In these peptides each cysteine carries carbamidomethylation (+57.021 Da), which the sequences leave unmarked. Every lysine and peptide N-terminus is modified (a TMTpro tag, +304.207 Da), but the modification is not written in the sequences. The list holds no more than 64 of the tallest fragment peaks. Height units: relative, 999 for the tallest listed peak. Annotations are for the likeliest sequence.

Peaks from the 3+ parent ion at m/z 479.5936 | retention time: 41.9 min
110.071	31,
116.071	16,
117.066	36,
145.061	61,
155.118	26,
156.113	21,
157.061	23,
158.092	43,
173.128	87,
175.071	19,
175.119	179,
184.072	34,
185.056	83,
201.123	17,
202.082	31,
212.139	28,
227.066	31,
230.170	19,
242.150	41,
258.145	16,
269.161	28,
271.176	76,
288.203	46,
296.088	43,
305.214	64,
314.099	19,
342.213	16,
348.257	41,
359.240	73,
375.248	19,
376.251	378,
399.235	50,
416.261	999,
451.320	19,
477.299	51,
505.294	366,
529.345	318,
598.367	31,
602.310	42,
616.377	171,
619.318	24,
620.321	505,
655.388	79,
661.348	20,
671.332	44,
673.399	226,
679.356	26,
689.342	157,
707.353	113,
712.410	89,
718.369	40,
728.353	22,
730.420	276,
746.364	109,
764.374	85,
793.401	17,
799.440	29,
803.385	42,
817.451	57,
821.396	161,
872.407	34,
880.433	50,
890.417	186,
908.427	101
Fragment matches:
m/z 117.066: internal-SG-CO
m/z 145.061: internal-SG
m/z 158.092: y1-NH3
m/z 173.128: internal-SL-CO
m/z 175.119: y1
m/z 184.072: internal-SGG-H2O
m/z 201.123: internal-SL
m/z 202.082: internal-SGG
m/z 242.150: internal-LGA
m/z 258.145: internal-GSL
m/z 271.176: y2-NH3
m/z 288.203: y2
m/z 305.214: whole tag
m/z 342.213: y3-NH3
m/z 348.257: a1
m/z 359.240: y3
m/z 376.251: b1
m/z 399.235: y4-NH3
m/z 416.261: y4
m/z 477.299: a2
m/z 505.294: b2
m/z 529.345: y5
m/z 598.367: y6-H2O
m/z 602.310: b3-H2O
m/z 616.377: y6
m/z 620.321: b3
m/z 655.388: y7-H2O
m/z 673.399: y7
m/z 679.356: a4
m/z 689.342: b4-H2O
m/z 707.353: b4
m/z 712.410: y8-H2O
m/z 730.420: y8
m/z 746.364: b5-H2O
m/z 764.374: b5
m/z 793.401: a6
m/z 799.440: y9-H2O
m/z 803.385: b6-H2O
m/z 817.451: y9
m/z 821.396: b6
m/z 880.433: a7
m/z 890.417: b7-H2O
m/z 908.427: b7
Interpretation: AEDSGGSLGALR (prob. 99%)
Monoisotopic mass: 1435.7592 Da
Precursor mass error: -0.1 ppm
Bonds covered: 11 of 11
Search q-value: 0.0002
Protein: RAS protein activator like 1 (Rasal1, D3ZHY9)
Location: 239-250
Species: Rattus norvegicus
Neutral mass: 1435.759 Da
Residues the ladder does not order: none

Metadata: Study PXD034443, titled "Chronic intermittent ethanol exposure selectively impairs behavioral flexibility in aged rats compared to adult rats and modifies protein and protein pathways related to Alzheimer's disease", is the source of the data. The material is from Rattus norvegicus. The sample: material: hippocampus; time: aged (70 weeks old at start); tmt mix: ethanol gavage and water gavage rats; fraction: 14. The peptides result from digestion with trypsin. Instrument: Q Exactive HF.